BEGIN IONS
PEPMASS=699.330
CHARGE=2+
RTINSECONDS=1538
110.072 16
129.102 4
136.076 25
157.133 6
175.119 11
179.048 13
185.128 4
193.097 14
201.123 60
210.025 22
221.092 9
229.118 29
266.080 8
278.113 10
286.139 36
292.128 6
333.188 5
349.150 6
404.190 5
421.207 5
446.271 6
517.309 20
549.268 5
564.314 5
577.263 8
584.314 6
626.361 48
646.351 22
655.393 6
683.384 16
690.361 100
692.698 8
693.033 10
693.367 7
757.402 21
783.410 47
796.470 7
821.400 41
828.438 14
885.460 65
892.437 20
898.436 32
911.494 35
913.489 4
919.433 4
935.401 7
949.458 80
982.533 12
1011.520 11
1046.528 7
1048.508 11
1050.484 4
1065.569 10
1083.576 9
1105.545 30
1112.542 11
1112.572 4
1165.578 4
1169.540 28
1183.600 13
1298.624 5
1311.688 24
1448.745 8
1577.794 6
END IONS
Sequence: DIGYGAMPLM(+15.99)GTR (secure, 98%)
Calculated monoisotopic mass: 1396.6479 Da; Explained intensity: 59%; Bonds covered: 8 of 12; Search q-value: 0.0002; Stretches of unproven order: D1-I2, P8-M10, G11-T12
Fragment ions:
690.361 → y6
949.458 → y9
885.460 → y9-CH4SO
201.123 → a2
626.361 → y6-CH4SO
821.400 → y7
286.139 → b3
1105.545 → y11-CH4SO
229.118 → b2
1169.540 → y11
136.076 → imm(Y)
757.402 → y7-CH4SO
892.437 → y8
193.097 → internal-GY-CO
828.438 → y8-CH4SO
175.119 → y1
278.113 → internal-GYG
221.092 → internal-GY
577.263 → b6
349.150 → internal-GYGA
292.128 → internal-YGA
333.188 → y3
549.268 → a6

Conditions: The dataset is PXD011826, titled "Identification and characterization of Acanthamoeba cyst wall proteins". The sample was obtained from Acanthamoeba castellanii str. Neff. The sample: strain: Neff; material: purified mature cyst walls. Digest: trypsin.